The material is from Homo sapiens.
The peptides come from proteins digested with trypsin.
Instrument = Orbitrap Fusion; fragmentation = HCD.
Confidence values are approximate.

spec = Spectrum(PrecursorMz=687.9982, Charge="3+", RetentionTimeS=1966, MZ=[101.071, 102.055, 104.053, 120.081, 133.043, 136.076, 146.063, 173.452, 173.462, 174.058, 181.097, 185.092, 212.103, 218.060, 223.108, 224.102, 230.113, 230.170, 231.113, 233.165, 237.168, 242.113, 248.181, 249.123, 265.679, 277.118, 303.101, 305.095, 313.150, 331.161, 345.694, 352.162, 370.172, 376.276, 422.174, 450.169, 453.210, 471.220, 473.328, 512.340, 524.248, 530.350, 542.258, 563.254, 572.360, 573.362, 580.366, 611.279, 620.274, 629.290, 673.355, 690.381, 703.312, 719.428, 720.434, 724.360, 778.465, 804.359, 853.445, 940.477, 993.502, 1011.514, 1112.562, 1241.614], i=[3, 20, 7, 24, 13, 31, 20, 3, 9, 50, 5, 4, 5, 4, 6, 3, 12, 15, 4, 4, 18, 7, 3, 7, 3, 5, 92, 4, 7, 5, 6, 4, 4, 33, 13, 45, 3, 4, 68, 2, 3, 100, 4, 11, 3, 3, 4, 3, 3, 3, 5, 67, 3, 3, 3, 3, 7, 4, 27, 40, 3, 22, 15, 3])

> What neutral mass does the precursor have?
Computed: 2060.973 Da. Method: (m/z − 1.00728) × 3.

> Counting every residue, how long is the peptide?
It contains 16 residues.

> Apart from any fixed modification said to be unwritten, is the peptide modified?
Yes, record acetylation on the N-terminus, carbamidomethylation on C13 and a TMT 6/10/11-plex tag on K16.

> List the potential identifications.
1. [Acetyl]-MEFLGTTQTASYC[Carbamidomethyl]GPK[TMT6plex], almost certain, 99%

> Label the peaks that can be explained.
Imm-Q 101.071, Imm-E 102.055, Imm-M 104.053, Imm-F 120.081, Imm-C(cam) 133.043, Imm-Y 136.076, a1 146.063, b1 174.058, int. TQ-H2O 212.103, int. C[Carbamidomethyl]G 218.060, int. TQ 230.113, intact tag 230.170, y2++ 237.168, int. EF-CO 249.123, y3++ 265.679, int. EF 277.118, b2 303.101, int. TTQ-H2O 313.150, int. TTQ 331.161, y4++ 345.694, y1 376.276, a3 422.174, b3 450.169, y2 473.328, y3-H2O 512.340, y3 530.350, b4 563.254, b5 620.274, y4-NH3 673.355, y4 690.381, b6-H2O 703.312, b7-H2O 804.359, y5 853.445, y6 940.477, y7-H2O 993.502, y7 1011.514, y8 1112.562